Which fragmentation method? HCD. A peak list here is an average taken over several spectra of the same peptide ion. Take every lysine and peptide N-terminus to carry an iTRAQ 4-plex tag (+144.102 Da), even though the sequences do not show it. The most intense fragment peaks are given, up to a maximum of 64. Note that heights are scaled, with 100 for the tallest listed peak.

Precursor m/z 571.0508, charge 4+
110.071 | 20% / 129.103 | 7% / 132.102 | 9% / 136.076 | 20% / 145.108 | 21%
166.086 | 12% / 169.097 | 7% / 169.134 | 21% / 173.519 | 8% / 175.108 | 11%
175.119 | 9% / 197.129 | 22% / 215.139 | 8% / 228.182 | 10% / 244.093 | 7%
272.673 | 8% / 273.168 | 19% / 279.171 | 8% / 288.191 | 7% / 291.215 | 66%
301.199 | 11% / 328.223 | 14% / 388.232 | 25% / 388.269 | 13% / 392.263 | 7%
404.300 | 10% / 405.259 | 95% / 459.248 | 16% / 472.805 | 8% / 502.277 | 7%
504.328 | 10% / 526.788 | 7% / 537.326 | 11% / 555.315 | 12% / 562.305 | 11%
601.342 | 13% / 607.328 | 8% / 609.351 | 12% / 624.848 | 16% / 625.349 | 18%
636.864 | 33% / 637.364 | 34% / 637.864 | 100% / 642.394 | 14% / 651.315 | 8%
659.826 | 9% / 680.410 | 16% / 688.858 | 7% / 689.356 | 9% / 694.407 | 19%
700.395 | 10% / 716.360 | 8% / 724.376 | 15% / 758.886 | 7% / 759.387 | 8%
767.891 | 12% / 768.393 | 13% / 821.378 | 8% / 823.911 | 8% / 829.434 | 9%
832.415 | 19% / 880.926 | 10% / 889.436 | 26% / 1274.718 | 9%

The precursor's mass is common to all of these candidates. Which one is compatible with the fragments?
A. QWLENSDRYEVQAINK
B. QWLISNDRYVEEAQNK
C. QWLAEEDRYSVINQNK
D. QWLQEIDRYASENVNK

Final answer: D, QWLQEIDRYASENVNK. Ion types: b and y; matched: 4 for A, 4 for B, 5 for C and 13 for D.

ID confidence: 99%
Fragment ions: 136.076 = imm Y, 145.108 = cleaved tag, 244.093 = internal EN, 273.168 = b1, 291.215 = y1, 388.232 = y2-NH3, 405.259 = y2, 459.248 = b2, 504.328 = y3, 601.342 = y4-NH3, 607.328 = b8++, 688.858 = b9++, 689.356 = b9++ iso1, 700.395 = b4, 724.376 = b10++, 758.886 = b11-H2O++, 759.387 = b11-NH3++, 767.891 = b11++, 768.393 = b11++ iso1, 829.434 = b5, 832.415 = b12++, 880.926 = b13-NH3++, 889.436 = b13++